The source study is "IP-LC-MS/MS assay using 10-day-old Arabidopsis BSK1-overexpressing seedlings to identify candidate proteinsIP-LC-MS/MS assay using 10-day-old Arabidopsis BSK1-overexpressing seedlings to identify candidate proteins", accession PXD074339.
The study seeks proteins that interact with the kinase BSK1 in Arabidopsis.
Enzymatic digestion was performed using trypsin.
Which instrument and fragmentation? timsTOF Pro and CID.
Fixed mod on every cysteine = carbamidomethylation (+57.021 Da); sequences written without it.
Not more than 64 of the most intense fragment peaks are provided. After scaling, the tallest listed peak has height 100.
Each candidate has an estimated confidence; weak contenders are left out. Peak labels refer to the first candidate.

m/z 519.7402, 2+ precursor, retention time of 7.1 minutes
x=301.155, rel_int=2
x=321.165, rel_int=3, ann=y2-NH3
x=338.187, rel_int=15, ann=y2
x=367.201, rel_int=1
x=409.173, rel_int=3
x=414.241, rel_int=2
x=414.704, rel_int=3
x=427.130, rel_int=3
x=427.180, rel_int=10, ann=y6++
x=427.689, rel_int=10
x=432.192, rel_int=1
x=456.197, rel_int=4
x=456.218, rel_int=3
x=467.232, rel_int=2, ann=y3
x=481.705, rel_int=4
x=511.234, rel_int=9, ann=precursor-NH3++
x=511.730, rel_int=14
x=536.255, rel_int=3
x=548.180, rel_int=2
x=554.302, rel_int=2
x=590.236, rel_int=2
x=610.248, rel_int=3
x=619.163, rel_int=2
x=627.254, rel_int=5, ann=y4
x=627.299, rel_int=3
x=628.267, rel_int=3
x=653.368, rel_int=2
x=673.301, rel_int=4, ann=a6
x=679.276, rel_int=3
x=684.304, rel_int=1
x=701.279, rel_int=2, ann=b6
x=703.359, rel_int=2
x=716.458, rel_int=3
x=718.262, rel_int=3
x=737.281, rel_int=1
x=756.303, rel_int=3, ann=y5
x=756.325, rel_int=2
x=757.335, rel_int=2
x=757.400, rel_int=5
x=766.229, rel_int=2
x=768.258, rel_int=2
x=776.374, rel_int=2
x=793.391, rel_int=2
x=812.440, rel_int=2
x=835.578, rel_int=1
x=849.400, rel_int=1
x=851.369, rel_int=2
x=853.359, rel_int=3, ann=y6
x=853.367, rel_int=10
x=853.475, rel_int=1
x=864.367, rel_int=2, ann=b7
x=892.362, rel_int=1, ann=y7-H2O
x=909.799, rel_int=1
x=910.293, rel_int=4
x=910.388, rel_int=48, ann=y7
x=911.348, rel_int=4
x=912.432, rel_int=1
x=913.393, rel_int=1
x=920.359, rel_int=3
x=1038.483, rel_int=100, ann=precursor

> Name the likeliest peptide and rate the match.
#1 KGPECEYR | 0.99

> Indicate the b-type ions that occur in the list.
b6 and b7.

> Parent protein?
Zinc finger CCCH domain-containing protein 17 (At2g02160, Q9ZUM0), residues 47 to 54 (shared; other genes: 4).

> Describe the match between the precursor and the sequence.
Compared with the calculated m/z (519.7373), the error amounts to +5.6 ppm.